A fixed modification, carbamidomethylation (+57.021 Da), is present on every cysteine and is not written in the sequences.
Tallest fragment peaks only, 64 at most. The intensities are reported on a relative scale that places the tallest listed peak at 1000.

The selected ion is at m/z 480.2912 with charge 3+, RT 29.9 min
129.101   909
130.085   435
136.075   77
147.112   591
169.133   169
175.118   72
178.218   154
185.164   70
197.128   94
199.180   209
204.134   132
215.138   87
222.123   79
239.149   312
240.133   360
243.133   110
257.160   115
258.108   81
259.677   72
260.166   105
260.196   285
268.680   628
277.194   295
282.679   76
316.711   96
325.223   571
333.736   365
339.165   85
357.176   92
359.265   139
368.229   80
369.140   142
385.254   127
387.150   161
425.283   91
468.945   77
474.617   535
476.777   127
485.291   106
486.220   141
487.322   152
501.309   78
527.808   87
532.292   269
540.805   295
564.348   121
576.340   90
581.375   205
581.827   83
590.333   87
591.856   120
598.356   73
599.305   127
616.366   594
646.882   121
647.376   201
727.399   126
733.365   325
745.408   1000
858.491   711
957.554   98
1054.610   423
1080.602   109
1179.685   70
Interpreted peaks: 147.112 (y1), 260.196 (y2), 359.265 (y3), 487.322 (y4), 616.366 (y5), 745.408 (y6), 858.491 (y7), 957.554 (y8), 1054.610 (y9), 527.808 (y9++), 591.856 (y10++), 257.160 (b2), 385.254 (b3), 581.375 (b5), 476.777 (b8++), 1080.602 (b9), 540.805 (b9++), 590.333 (b10++), 646.882 (b11++), 129.101 (y1-H2O), 130.085 (y1-NH3), 598.356 (y5-H2O), 727.399 (y6-H2O), 647.376 (y11-NH3++), 239.149 (b2-H2O), 240.133 (b2-NH3), 368.229 (b3-NH3), 564.348 (b5-NH3), 282.679 (b5-NH3++), 532.292 (b9-NH3++), 581.827 (b10-NH3++), 474.617 (p-NH3+++), 169.133 (internal PV-CO), 197.128 (internal PV), 215.138 (internal LE-CO), 243.133 (internal LE), 258.108 (internal EQ), 325.223 (internal KPV), 339.165 (internal EQV-H2O), 357.176 (internal EQV), 369.140 (internal EEQ-H2O), 387.150 (internal EEQ), 486.220 (internal EEQV)
Putative peptide: KQKPVLEEQVIK, probability 0.99
Precursor error: -2.6 ppm
Share of listed intensity explained: 76%
Cleavages seen: 10 of 11
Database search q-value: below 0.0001
Protein match: Kinectin (KTN1, Q86UP2)
Taxon: Homo sapiens
Neutral mass: 1437.852 Da

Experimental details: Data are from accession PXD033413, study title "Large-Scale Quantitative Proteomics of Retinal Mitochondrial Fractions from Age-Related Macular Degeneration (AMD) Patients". Biological source: Homo sapiens. Conditions of this sample: material: retinal pigment epithelium, organelle-enriched fraction; clinical group: no AMD (Minnesota Grading System stage 1). The sample was digested using trypsin. The spectra were recorded on Orbitrap Fusion Lumos.